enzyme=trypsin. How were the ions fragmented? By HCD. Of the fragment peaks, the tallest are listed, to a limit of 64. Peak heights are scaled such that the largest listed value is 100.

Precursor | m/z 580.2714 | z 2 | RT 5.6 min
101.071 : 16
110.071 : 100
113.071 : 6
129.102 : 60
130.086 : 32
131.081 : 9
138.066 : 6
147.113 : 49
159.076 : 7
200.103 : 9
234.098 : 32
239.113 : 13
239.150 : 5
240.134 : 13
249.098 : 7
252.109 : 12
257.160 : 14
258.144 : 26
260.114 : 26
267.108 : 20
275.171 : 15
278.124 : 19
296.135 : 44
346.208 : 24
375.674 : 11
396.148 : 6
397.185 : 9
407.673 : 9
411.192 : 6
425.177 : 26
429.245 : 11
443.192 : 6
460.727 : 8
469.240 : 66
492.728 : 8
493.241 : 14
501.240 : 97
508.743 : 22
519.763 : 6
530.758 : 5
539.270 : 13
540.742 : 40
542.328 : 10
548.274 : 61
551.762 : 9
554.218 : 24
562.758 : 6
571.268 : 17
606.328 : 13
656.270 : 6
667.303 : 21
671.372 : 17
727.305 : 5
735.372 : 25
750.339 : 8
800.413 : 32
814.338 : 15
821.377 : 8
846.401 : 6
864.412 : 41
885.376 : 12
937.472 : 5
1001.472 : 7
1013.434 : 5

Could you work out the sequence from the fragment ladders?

The precursor sits at m/z 580.2714 with charge 2+, so the neutral mass is 1158.528 Da.

y fragments, read from the C-terminus, starting with one water and one proton (19.018):
y1 147.113: +128.095 = K
y2 275.171: +128.058 = Q
y3 346.208: +71.037 = A
y4 493.241: +147.033 = M(+15.99)
y5 606.328: +113.087 = L/I
y6 735.372: +129.044 = E
y7 864.412: +129.040 = E
y8 1001.472: +137.060 = H
From the final y ion to the whole peptide (MH+): 158.06 = a gap, perhaps A + S, or G + T

b series, read from the N-terminus, beginning at a proton (1.007):
b2 159.076: +158.069 = a gap, perhaps A + S, or G + T
b3 296.135: +137.059 = H
b4 425.177: +129.042 = E
b5 554.218: +129.041 = E
b6 667.303: +113.085 = L/I
b7 814.338: +147.035 = M(+15.99)
b8 885.376: +71.038 = A
b9 1013.434: +128.058 = Q
From the last b ion to the whole peptide (MH+, less water): 128.09 = K

From these steps alone: {158.069}HEELM[+15.9949]AQK. L = Leu or Ile.

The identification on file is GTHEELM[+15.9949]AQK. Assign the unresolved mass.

158.069 = GT (calculated 158.069)
Its calculated mass is 1158.534 Da, and the precursor gives 1158.528.

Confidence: very strong
Assignments: 101.071 is Imm-Q | 110.071 is Imm-H | 129.102 is y1-H2O | 130.086 is y1-NH3 | 131.081 is a2 | 147.113 is y1 | 159.076 is b2 | 200.103 is int AQ | 239.113 is int TH | 249.098 is int HE-H2O | 257.160 is y2-H2O | 258.144 is y2-NH3 | 267.108 is int HE | 275.171 is y2 | 278.124 is b3-H2O | 296.135 is b3 | 346.208 is y3 | 396.148 is int HEE | 397.185 is a4 | 407.673 is b7^2 | 425.177 is b4 | 429.245 is y4-CH4SO | 443.192 is b8^2 | 469.240 is y8-CH4SO^2 | 492.728 is y8-NH3^2 | 493.241 is y4 | 501.240 is y8^2 | 519.763 is y9-CH4SO^2 | 542.328 is y5-CH4SO | 548.274 is prec-CH4SO^2 | 551.762 is y9^2 | 554.218 is b5 | 571.268 is prec-H2O^2 | 606.328 is y5 | 667.303 is b6 | 671.372 is y6-CH4SO | 735.372 is y6 | 750.339 is b7-CH4SO | 800.413 is y7-CH4SO | 814.338 is b7 | 821.377 is b8-CH4SO | 846.401 is y7-H2O | 864.412 is y7 | 885.376 is b8 | 937.472 is y8-CH4SO | 1001.472 is y8 | 1013.434 is b9